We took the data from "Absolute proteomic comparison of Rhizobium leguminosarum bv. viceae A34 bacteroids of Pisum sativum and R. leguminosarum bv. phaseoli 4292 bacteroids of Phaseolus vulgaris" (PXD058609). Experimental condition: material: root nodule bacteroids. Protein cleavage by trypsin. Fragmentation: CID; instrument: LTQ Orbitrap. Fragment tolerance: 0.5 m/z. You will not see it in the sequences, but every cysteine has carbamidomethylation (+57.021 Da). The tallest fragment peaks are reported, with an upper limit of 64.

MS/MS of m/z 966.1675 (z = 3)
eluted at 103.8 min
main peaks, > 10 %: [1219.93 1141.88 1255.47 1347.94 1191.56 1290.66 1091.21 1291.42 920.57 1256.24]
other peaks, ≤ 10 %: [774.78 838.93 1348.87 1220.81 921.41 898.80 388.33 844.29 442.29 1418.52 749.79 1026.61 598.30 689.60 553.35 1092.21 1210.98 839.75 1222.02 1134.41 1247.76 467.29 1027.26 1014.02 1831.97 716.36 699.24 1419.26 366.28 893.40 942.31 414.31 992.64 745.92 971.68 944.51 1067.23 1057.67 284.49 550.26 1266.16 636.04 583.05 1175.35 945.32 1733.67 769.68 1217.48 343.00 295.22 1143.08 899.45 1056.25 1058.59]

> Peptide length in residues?
Number of residues: 28.

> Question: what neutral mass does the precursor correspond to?
Computed: 2895.481 Da. Method: (m/z − 1.00728) × 3.

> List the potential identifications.
AMNAAGVTEVIYEGINVGDKDFSALIAK - 99%

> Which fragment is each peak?
1219.93: y23++
1141.88: y21++
1255.47: y24++
1347.94: y26++
1191.56: y22++ or b23++
1290.66: y25++
1091.21: y20++
920.57: y17++
774.78: y15++
838.93: y16++
388.33: b4
442.29: b5-NH3
749.79: y7
1026.61: y19++
689.60: y13++
1210.98: y23-H2O++
716.36: b8
992.64: y9
1057.67: b11
1058.59: b11 13C

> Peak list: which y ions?
y7, y9, y13, y15, y16, y17, y19, y20, y21, y23, y24, y25 and y26.